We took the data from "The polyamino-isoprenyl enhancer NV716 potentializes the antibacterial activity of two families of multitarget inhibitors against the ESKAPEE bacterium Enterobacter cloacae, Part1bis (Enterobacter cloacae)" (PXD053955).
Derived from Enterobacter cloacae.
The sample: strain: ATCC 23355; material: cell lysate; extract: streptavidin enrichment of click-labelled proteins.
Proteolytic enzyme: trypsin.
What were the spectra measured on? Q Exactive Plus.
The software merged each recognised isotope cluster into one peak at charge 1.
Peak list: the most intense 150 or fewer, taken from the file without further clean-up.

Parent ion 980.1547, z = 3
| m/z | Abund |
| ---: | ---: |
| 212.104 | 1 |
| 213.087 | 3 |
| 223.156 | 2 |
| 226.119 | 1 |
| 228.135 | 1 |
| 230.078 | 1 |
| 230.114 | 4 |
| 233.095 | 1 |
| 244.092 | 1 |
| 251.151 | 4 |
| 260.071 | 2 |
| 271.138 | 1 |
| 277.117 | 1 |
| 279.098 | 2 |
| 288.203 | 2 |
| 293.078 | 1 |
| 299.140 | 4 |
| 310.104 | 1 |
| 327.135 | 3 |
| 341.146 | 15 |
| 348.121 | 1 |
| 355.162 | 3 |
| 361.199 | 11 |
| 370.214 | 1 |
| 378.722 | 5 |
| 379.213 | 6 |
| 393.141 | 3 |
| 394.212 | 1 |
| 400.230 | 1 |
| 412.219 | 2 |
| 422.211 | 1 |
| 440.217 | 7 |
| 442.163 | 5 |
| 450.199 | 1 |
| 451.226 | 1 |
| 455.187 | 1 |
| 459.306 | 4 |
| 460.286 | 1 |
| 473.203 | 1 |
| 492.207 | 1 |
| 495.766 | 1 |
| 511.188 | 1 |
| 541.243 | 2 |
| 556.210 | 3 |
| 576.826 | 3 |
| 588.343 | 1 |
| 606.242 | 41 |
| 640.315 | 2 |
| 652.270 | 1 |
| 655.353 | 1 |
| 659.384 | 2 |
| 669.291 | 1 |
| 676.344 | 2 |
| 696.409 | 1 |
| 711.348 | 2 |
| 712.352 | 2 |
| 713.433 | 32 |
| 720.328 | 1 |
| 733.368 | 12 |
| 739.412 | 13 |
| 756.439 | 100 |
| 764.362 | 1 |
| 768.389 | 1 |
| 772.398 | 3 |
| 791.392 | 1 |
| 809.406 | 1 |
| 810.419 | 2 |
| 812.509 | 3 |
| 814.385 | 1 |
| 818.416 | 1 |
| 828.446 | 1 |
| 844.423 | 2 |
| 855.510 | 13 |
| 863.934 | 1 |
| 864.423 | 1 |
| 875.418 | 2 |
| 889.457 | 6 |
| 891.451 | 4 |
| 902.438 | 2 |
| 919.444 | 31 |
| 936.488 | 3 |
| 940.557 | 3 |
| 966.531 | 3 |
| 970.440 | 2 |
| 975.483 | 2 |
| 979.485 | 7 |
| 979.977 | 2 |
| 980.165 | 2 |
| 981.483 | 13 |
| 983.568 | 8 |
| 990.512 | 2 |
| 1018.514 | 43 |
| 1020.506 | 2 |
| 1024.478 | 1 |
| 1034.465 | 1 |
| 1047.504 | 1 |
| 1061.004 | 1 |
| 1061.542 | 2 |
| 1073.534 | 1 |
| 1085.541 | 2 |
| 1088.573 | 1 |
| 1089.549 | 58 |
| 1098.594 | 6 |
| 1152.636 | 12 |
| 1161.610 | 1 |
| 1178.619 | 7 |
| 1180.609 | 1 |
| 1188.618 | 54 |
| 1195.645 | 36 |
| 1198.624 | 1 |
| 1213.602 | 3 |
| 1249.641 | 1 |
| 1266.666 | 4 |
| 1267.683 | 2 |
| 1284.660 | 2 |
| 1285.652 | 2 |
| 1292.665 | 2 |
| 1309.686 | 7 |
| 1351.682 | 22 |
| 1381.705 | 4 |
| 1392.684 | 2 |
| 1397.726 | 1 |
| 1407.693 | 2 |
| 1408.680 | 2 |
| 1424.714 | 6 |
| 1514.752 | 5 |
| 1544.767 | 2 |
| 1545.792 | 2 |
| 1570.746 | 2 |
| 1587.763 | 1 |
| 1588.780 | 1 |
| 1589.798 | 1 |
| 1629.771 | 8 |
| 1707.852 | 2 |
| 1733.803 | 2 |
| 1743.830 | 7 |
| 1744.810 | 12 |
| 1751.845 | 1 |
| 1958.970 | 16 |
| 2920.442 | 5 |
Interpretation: (pyro)-QQLTLNHVGDEWHLAQQEETVVQPR
Confidence in the match: very likely
Calculated monoisotopic mass: 2937.4369 Da; Precursor error: +1.8 ppm; Bond coverage: 7 of 24
Annotation: y3 400.230 | y7 828.446 | y9 1085.541 | y10 1213.602 | y11 1284.660 | y12 1397.726 | y18^2 1061.004 | b7 818.416 | a2 212.104